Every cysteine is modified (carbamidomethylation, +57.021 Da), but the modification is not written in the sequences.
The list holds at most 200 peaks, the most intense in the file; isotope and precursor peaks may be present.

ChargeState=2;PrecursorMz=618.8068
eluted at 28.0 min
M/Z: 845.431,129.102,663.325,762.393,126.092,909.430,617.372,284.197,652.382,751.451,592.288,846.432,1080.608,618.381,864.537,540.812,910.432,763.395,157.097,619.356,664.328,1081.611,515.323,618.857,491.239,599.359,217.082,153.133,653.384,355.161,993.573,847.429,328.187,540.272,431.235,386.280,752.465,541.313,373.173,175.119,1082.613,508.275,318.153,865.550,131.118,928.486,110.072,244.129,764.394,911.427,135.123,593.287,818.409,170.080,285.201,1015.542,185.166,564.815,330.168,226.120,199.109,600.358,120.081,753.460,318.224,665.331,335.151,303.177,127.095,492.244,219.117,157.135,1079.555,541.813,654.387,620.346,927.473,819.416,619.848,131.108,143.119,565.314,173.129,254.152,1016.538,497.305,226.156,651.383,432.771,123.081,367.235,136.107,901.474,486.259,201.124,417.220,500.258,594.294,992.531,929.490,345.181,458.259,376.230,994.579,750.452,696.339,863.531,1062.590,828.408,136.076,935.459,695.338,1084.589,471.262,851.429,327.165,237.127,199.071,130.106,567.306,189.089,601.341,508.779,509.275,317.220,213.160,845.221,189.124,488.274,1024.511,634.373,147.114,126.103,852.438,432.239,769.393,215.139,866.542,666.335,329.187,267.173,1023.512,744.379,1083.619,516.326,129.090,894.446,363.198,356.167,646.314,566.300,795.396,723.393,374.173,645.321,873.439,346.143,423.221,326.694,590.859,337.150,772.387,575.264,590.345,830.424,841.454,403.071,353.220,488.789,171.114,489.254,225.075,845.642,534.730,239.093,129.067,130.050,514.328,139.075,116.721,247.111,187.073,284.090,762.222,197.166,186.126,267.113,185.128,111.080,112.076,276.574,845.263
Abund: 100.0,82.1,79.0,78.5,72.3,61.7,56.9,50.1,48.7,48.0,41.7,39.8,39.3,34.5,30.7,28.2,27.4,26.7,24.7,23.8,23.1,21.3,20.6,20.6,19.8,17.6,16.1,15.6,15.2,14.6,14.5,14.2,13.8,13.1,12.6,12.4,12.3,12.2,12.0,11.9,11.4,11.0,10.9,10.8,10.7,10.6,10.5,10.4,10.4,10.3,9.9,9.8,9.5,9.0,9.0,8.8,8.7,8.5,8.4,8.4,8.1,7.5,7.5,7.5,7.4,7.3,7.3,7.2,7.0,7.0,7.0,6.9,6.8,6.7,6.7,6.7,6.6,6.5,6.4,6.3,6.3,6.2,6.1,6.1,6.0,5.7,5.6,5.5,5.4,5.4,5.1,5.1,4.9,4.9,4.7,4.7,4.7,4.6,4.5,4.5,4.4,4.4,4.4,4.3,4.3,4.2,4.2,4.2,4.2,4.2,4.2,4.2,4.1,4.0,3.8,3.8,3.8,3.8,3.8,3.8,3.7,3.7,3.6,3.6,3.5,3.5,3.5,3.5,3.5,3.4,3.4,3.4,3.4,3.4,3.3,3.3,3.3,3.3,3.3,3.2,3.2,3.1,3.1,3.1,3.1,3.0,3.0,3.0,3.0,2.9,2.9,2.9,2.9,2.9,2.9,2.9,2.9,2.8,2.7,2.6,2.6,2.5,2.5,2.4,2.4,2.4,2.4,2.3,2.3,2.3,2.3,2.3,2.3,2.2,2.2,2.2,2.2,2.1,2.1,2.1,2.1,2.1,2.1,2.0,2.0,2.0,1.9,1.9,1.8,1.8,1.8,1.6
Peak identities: y1 = 175.119, b2 = 328.187, b2 13C = 329.187, y2 = 335.151, y4 = 491.239, y4 13C = 492.244, y5-NH3 = 575.264, y5 = 592.288, y5 13C = 593.287, y5 13C2 = 594.294, y6 = 663.325, y6 13C = 664.328, y6 13C2 = 665.331, y6 13C3 = 666.335, y7-H2O = 744.379, y7 = 762.393, y7 13C = 763.395, y7 13C2 = 764.394, y8-CH4SO = 845.431, y8-CH4SO 13C = 846.432, y8-CH4SO 13C2 = 847.429, y8 = 909.430, y8 13C = 910.432
Peptide call: IK[Malonyl]M[Oxidation]VATGVCR
Estimated probability: 0.99
Mods: malonylation on K2 and oxidation on M3; Elemental formula: C50H89N15O17S2; Calculated monoisotopic mass: 1235.6002 Da; Error: -1.0 ppm; Share of listed intensity explained: 29%; Backbone bonds with an ion: 7 of 9; Neutral mass: 1235.599 Da

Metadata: Organism: Mus musculus. The study asks how the mitochondrial enzyme ACSF3 drives daily rhythms of protein lysine malonylation and hepatic metabolism. Livers from control shRNA and Acsf3 knockdown mice were collected around the clock, spiked with a common heavy SILAC liver reference, and malonylated peptides were enriched and quantified. Recorded for this sample: material: liver; genotype: Acsf3 knockdown (sh-Acsf3); time: 21 hour; extract: anti-malonyl-lysine antibody enrichment; spike-in: heavy SILAC liver reference mix. The digestion used trypsin. Instrument: Orbitrap Exploris 480; fragmentation: HCD.